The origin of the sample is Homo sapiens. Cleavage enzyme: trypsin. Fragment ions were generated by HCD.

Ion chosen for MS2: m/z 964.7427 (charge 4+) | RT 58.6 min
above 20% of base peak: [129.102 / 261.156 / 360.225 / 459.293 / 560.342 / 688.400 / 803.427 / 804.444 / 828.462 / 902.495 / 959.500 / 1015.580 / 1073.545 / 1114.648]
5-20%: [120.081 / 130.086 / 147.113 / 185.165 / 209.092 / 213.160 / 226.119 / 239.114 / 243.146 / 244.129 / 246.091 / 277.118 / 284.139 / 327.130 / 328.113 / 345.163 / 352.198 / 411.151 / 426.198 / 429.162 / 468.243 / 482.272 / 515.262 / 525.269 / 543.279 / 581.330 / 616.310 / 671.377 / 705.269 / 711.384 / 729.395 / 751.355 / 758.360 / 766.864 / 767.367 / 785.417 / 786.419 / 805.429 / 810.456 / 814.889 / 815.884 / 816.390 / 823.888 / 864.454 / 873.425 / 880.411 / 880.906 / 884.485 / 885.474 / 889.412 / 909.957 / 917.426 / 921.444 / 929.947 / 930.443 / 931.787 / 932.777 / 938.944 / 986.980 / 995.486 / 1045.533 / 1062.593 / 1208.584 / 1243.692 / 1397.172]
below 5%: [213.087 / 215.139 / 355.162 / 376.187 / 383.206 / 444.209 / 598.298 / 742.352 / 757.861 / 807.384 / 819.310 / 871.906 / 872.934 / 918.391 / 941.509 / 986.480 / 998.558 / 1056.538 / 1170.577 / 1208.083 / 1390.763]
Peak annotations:
mz,ion
147.11,y1 +K
261.16,y2 +N
360.23,y3 +V
459.29,y4 +V
560.34,y5 +T
688.40,y6 +Q
803.43,y7 +D
902.50,y8 +V
1015.58,y9 +L
1114.65,y10 +V
1243.69,y11 +E
1390.76,y12 +F
909.96,y16²⁺
129.10,y1-H2O
130.09,y1-NH3
243.15,y2-H2O
244.13,y2-NH3
671.38,y6-NH3
785.42,y7-H2O
884.49,y8-H2O
885.47,y8-NH3
998.56,y9-NH3
185.17,int LV-CO
213.09,int PD
213.16,int LV
215.14,int TL
239.11,int TH
246.09,int MN
277.12,int FE
327.13,int NPD
328.11,int PDD
352.20,int THL
376.19,int FEV
429.16,int PDDT
444.21,int VDQT
515.26,int THLY
705.27,int PDDTFE
120.08,Imm-F
Assignment: (ac)-KFFTDRKTHLYTLVMNPDDTFEVLVDQTVVNK
Estimated confidence: 90%
Close rivals: none found
Mods: acetylation on the N-terminus | Formula: C175H271N43O53S | Theoretical neutral mass: 3854.9553 Da | Precursor error: -3.5 ppm | Intensity explained: 57% | Backbone bonds with an ion: 13 of 31 | Protein's organism: Homo sapiens | Neutral mass: 3854.942 Da | Order taken from the database: K1-N16, P17-T20